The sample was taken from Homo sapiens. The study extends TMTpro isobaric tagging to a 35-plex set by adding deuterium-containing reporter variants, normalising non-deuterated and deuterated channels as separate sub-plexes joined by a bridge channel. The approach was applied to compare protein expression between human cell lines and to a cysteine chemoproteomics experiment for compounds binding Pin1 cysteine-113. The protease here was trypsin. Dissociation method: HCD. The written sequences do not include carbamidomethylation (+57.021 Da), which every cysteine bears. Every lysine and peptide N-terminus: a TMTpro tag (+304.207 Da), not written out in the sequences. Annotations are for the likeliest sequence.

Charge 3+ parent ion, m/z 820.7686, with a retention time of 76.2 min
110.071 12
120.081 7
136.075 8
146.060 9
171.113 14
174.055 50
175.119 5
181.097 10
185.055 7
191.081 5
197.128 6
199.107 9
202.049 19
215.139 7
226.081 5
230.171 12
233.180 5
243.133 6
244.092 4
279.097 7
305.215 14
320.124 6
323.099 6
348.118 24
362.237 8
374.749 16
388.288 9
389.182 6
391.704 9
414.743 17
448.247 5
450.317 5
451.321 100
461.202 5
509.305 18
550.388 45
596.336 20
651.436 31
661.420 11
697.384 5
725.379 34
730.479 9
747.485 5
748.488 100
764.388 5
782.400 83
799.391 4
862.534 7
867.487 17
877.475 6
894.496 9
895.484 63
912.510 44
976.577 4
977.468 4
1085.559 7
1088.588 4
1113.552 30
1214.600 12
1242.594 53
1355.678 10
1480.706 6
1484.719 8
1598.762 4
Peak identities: 748.488 [y4] | 451.321 [y1] | 782.400 [b5] | 895.484 [b6] | 1242.594 [b8] | 550.388 [y2] | 725.379 [b4] | 651.436 [y3] | 1113.552 [b7] | 348.118 [int(W[+31.9898]E)] | 596.336 [b3] | 509.305 [b2] | 867.487 [a6] | 374.749 [y4++] | 305.215 [cleaved tag] | 171.113 [int(GL)] | 1214.600 [a8] | 1355.678 [b9] | 181.097 [int(PT-H2O)] | 730.479 [y4-H2O] | 199.107 [int(PT)] | 1484.719 [b10] | 362.237 [b1] | 862.534 [y5] | 1085.559 [a7] | 120.081 [immonium F] | 215.139 [int(EI-CO)] | 243.133 [int(EI)] | 877.475 [b6-H2O] | 389.182 [int(GLW[+31.9898])] | 320.124 [int(W[+31.9898]E-CO)] | 226.081 [int(EN-H2O)] | 697.384 [a4] | 764.388 [b5-H2O] | 461.202 [int(LW[+31.9898]E)] | 244.092 [int(EN)] | 1088.588 [y7-NH3] | 1598.762 [b11] | 976.577 [y6]
ID: GFSEGLW[+31.9898]EIENNPTVK
Match probability: 0.90
Modified residues: dioxidation on W7
Formula: C98[13C]14H172N22[15N]4O35
Bonds covered: 15 of 15
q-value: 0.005
Neutral mass: 2459.284 Da
Order not fixed by the main ion series: none